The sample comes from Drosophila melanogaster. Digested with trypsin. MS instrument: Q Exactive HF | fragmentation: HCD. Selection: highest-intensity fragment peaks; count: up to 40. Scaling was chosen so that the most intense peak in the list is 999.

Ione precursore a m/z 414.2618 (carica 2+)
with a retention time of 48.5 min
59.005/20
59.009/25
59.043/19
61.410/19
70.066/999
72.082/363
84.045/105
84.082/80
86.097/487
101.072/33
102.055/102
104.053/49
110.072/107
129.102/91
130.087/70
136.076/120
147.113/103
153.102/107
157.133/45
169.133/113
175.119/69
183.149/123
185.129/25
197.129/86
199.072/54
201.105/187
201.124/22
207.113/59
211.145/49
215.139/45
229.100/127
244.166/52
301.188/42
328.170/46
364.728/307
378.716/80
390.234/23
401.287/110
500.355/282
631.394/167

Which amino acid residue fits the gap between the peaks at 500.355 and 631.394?
The residue matching the gap of 131.039 is methionine (M), residue mass 131.040.

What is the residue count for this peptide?
Length: 7 residues.

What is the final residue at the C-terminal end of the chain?
The residue is arginine (R).

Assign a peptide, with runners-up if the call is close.
VPMVLIR
Reliability: 99%

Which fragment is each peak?
70.066 imm. P; 86.097 imm. L/I; 72.082 imm. V; 364.728 y6++; 500.355 y4; 201.105 int(PM-CO); 631.394 y5; 229.100 int(PM); 169.133 a2; 401.287 y3; 197.129 b2; 175.119 y1; 104.053 imm. M; 328.170 b3

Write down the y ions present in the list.
y1, y3, y4, y5 and y6.

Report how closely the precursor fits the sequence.
Computed m/z 414.2622, giving -1.0 ppm error.